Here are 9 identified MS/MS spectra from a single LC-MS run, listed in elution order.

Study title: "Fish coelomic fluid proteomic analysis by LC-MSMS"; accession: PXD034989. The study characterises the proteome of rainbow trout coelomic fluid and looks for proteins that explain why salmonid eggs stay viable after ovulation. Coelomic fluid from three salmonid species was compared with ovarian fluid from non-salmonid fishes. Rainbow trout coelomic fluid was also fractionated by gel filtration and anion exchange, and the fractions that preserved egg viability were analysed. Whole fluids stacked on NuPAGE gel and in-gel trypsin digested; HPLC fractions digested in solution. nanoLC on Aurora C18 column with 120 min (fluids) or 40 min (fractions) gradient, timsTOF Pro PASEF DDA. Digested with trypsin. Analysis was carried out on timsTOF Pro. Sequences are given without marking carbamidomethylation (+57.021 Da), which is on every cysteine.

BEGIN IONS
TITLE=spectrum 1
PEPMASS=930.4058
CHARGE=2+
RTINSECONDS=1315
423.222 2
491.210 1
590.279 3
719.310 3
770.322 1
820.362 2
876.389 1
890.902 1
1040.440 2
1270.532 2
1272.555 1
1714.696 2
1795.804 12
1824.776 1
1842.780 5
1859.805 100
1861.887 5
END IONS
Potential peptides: {"KMCAVETGM(ox)NNNAFEK": 0.90}
What each peak is: y3 423.222, b4 491.210, b5 590.279, b6 719.310, b7 820.362, y9 1040.440, y11 1270.532, y15-NH3 1714.696, precursor 1859.805

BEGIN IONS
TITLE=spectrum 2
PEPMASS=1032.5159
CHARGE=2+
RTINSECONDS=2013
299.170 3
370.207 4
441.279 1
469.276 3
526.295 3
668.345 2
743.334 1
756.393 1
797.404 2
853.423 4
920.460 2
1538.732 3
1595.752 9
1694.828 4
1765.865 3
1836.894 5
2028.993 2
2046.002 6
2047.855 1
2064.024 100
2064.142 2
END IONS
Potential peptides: {"VQAAVGPMTENLGQGHGQAAK": 0.90}
What each peak is: b3 299.170, b4 370.207, a5 441.279, b5 469.276, b6 526.295, y7 668.345, y9 853.423, y15 1538.732, y16 1595.752, y17 1694.828, y18 1765.865, y19 1836.894, precursor 2064.024

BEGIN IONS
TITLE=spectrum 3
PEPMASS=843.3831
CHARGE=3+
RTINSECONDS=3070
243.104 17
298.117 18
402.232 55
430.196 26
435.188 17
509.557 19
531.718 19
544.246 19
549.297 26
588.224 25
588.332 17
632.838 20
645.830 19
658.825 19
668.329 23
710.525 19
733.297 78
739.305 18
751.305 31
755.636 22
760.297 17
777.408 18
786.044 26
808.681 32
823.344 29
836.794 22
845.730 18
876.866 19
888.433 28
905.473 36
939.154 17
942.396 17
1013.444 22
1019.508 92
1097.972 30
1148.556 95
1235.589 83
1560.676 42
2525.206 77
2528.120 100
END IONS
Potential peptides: {"SVTM(ox)CGVAQEDVSENQEVFGPTK": 0.90}
What each peak is: y4 402.232, b4 435.188, y5 549.297, y12-H2O²⁺ 658.825, b7-H2O 733.297, b7 751.305, y7 777.408, y8-NH3 888.433, y8 905.473, y9 1019.508, y10 1148.556, y11 1235.589, precursor 2528.120

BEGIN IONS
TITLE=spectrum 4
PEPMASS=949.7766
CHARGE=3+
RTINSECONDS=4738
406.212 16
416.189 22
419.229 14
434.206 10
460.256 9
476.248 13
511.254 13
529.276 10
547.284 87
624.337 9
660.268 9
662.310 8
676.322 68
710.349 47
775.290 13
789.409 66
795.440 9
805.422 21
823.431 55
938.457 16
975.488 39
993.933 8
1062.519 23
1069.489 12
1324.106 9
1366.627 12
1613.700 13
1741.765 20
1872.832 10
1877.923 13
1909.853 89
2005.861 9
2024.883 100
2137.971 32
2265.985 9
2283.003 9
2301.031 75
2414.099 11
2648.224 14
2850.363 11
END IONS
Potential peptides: {"AQSFIYIDPAQM(ox)TDSTSWLESQQGK": 0.99}
What each peak is: b4-H2O 416.189, b4 434.206, y4 460.256, internal-QSFI 476.248, internal-SFIY 511.254, b5-H2O 529.276, b5 547.284, internal-PAQM(ox)TD 660.268, y6 676.322, b6 710.349, y7 789.409, a7 795.440, b7-H2O 805.422, b7 823.431, b8 938.457, y8 975.488, y9 1062.519, y19²⁺ 1069.489, y14 1613.700, y15 1741.765, b17 1872.832, y17 1909.853, y18 2024.883, y19 2137.971, b20-H2O 2283.003, b20 2301.031, y21 2414.099, y23 2648.224

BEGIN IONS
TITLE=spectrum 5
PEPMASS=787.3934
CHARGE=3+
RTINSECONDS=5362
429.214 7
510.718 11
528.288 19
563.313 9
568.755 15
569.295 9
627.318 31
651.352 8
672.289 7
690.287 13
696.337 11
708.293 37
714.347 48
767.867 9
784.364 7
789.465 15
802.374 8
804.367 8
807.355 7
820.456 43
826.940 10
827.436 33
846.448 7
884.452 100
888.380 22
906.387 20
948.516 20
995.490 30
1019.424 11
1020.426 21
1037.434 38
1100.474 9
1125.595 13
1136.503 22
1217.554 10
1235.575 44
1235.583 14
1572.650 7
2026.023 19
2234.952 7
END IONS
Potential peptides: {"GGGYGSTQPTMVVLQGLSGYLM(ox)K": 0.90}
What each peak is: internal-PTMV 429.214, internal-PTMVV 528.288, y5 627.318, b8-H2O 690.287, y6-H2O 696.337, b8 708.293, y6 714.347, y8-CH4SO 820.456, y15²⁺ 826.940, y7 827.436, y8 884.452, b10-H2O 888.380, b10 906.387, y9-CH4SO 948.516, y9-NH3 995.490, b11-H2O 1019.424, b11 1037.434, y10 1125.595, b12 1136.503, b13-H2O 1217.554, b13 1235.575, y19 2026.023

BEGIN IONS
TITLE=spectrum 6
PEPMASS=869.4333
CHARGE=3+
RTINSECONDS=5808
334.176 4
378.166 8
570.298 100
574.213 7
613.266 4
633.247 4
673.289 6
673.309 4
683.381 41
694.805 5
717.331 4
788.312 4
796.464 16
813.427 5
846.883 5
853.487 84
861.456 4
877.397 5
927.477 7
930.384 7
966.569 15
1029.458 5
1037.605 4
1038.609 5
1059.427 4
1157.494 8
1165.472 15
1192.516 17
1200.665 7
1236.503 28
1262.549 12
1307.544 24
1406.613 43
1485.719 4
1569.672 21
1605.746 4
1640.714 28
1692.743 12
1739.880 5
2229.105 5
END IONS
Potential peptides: {"TFEPEAM(ox)EVDAAVYALGLLPNPSR": 0.90}
What each peak is: internal-AVY 334.176, b3 378.166, y5 570.298, internal-PEAM(ox)E 574.213, internal-PEAM(ox)EV 673.289, y6 683.381, y7 796.464, y8 853.487, y9 966.569, y10 1037.605, y10 13C 1038.609, b10 1165.472, y11 1200.665, b11 1236.503, b12 1307.544, b13 1406.613, b14 1569.672, b15 1640.714, y21 2229.105

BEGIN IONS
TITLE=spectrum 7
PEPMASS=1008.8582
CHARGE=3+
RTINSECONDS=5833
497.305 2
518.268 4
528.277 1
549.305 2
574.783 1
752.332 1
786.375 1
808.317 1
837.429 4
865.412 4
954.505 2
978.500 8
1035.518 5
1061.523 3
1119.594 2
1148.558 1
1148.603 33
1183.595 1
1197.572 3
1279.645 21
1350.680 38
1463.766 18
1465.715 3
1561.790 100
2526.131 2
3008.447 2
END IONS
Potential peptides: {"(pyro)-QRPTGDNIIGIMALPPVAYEEVQGITMK": 0.90}
What each peak is: b10²⁺ 518.268, internal-PPVAY 528.277, y5 549.305, b7 752.332, b8 865.412, b9 978.500, b10 1035.518, b11 1148.603, y10 1197.572, b12 1279.645, b13 1350.680, b14 1463.766, y14 1561.790
Looks chimeric with: LGVNLPCSLPFESMTDLSPFDDNIVNK [z=3] - b5 497.305, b9 954.505, y9 1061.523, y10 1148.558

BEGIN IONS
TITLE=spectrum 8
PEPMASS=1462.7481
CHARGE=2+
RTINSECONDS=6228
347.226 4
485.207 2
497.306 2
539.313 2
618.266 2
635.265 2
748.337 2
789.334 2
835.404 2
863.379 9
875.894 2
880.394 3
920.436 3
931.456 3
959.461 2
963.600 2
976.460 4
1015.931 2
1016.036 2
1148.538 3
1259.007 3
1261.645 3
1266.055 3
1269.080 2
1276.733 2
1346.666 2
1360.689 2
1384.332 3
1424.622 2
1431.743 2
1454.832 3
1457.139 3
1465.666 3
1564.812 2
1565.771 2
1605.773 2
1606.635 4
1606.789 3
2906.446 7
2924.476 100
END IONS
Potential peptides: {"DATM(ox)SILDIGLLTGFIVDTDDLNQLSK": 0.90}
What each peak is: y3 347.226, b6 635.265, b8 863.379, b9 976.460, y10 1148.538, b13 1360.689, precursor 2924.476

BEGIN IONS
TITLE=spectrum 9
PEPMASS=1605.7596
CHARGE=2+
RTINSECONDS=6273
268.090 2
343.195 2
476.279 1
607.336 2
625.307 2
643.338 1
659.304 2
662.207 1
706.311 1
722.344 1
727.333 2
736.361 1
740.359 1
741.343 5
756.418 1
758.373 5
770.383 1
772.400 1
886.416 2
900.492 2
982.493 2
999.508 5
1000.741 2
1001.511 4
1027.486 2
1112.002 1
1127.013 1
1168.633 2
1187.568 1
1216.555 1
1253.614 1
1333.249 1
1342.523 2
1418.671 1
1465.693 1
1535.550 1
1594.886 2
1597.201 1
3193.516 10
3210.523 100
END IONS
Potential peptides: {"DSTQNLVQLPM(ox)TTDSFLYLGAEYMSTIR": 0.90}
What each peak is: y4 476.279, b6 659.304, b7-H2O 740.359, b7-NH3 741.343, b7 758.373, y6 770.383, b8 886.416, b9-NH3 982.493, b9 999.508, y9 1027.486, precursor 3210.523